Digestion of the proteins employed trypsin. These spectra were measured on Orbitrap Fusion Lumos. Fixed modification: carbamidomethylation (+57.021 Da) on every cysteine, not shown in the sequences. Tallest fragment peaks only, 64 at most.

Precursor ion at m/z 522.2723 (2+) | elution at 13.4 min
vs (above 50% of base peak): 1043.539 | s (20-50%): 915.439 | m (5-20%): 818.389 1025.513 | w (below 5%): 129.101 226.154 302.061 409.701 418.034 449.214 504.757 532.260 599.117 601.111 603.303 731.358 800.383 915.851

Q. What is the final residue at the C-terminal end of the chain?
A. R, arginine.

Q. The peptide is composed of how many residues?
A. 9 residues.

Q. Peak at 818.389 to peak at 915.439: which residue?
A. The gap equals 97.050 and corresponds to proline (P), which has a residue mass of 97.053.

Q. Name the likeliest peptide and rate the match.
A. KPSQAHYGR
Match confidence: 0.99

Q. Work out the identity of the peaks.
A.
m/z 532.260: y4
m/z 603.303: y5
m/z 731.358: y6
m/z 818.389: y7
m/z 409.701: y7²⁺
m/z 915.439: y8
m/z 226.154: b2
m/z 800.383: y7-H2O
m/z 449.214: y8-H2O²⁺
m/z 1043.539: p